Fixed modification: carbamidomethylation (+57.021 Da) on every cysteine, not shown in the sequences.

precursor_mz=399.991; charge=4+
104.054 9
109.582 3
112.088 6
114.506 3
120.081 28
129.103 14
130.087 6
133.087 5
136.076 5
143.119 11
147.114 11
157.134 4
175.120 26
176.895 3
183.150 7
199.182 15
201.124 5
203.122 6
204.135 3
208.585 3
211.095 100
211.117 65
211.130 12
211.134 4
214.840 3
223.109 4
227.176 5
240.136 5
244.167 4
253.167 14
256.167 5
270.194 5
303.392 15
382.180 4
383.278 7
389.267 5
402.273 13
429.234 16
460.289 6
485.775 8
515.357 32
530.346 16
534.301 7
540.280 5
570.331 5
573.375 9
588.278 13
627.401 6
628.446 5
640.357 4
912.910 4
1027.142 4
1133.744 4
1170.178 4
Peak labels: 120.081 -> imm. F, 175.120 -> y1, 530.346 -> b4, 429.234 -> y7++, 199.182 -> a2, 588.278 -> y5, 485.775 -> y8++, 534.301 -> y9++, 383.278 -> b3, 627.401 -> b5, 112.088 -> imm. R-NH3, 227.176 -> b2
Ranked matches:
1. LLRFPILRPSNDR - confident
PTMs: none
Molecular formula: C72H121N23O18
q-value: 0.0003
Taxon: Drosophila melanogaster

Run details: Sample origin: Drosophila melanogaster. The proteins had been digested by trypsin. MS/MS fragmentation: HCD.